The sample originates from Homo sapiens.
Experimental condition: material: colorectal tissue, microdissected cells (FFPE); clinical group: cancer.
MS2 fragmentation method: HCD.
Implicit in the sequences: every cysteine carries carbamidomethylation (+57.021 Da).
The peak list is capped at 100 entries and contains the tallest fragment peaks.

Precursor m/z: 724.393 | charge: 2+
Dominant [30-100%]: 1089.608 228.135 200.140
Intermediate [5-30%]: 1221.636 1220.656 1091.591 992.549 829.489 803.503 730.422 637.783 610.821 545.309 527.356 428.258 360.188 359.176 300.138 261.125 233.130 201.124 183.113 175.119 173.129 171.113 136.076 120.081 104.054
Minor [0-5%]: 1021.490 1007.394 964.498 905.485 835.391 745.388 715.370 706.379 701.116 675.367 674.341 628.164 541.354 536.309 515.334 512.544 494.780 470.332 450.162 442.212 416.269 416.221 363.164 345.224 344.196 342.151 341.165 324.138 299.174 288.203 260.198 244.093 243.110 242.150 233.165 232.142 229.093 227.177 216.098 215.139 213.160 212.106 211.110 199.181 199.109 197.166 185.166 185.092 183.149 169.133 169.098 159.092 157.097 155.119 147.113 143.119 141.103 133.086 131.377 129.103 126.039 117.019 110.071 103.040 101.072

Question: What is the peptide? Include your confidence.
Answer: NLMPYVSQVAIGR
Est. probability: 0.99
Not ruled out: none

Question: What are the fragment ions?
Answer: immonium Q 101.072; immonium M 104.054; immonium Y 136.076; internal-VA-CO 143.119; internal-VA 171.113; y(1) 175.119; a(2) 200.140; b(2)-NH3 211.110; internal-SQ 216.098; b(2) 228.135; y(2) 232.142; internal-PY-CO 233.130; internal-AIG 242.150; internal-PY 261.125; internal-QVA 299.174; b(3)-H2O 341.165; b(3)-NH3 342.151; y(3) 345.224; b(3) 359.176; y(4) 416.269; y(5) 515.334; y(10)-H2O^2 536.309; y(10)^2 545.309; y(11)^2 610.821; y(7) 730.422; y(8) 829.489; y(9) 992.549; y(10) 1089.608; y(11) 1220.656

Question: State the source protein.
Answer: UDP-glucose 4-epimerase (GALE, Q14376), residues 207 to 219.

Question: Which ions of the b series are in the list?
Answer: b2 and b3.